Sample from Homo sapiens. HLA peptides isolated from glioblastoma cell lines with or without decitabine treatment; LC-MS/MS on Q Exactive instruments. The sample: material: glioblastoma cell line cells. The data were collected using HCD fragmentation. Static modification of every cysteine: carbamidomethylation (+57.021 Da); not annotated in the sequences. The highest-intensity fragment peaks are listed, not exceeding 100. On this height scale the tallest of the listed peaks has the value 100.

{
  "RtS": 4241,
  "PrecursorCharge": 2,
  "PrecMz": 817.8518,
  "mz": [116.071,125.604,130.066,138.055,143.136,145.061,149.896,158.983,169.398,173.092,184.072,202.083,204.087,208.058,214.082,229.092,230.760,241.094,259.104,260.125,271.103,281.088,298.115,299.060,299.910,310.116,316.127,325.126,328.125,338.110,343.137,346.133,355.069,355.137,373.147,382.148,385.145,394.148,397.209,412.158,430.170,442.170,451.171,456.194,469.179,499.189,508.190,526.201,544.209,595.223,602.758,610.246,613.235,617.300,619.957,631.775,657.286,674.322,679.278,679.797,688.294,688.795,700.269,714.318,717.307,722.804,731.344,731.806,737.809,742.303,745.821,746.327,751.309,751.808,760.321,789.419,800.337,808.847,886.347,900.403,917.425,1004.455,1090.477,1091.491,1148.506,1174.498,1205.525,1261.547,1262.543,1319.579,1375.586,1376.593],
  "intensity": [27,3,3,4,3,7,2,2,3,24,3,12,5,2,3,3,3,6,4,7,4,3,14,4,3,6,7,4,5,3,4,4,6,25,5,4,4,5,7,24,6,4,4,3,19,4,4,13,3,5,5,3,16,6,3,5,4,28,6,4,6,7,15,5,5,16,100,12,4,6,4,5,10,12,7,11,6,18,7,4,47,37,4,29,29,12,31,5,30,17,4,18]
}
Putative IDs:
  SGGGGGGGGSSWGGRSNSGP: confident, 99%
PTMs: none | Formula: C63H95N25O27 | Bonds covered: 18 of 19 | Protein match: Heterogeneous nuclear ribonucleoprotein A0 (HNRNPA0, Q13151) | Location: 270-289 | Taxon: Homo sapiens
Fragment annotation:
y1	116.07
b2	145.06
y2	173.09
b3-H2O	184.07
b3	202.08
internal GGGG	229.09
b4-H2O	241.09
b4	259.10
y3	260.13
b5-H2O	298.12
b5	316.13
internal SNSG	346.13
b6-H2O	355.14
b6	373.15
b7-H2O	412.16
b7	430.17
b8-H2O	469.18
b9-H2O	526.20
b9	544.21
b10-H2O	613.24
y6	617.30
y14^2	631.78
y7-NH3	657.29
y7	674.32
b17-H2O^2	679.28
y16-H2O^2	679.80
b17^2	688.29
y16^2	688.80
b11-H2O	700.27
y8-NH3	714.32
y17^2	717.31
b18-H2O^2	722.80
y8	731.34
b18^2	731.81
y18^2	745.82
y18^2+i	746.33
b19-H2O^2	751.31
b19-NH3^2	751.81
b19^2	760.32
p-H2O^2	808.85
b12-H2O	886.35
y9-NH3	900.40
y9	917.43
y10	1004.46
y11	1091.49
y12	1148.51
b15	1174.50
y13	1205.53
b16	1261.55
y14	1262.54
y15	1319.58
b17	1375.59
y16	1376.59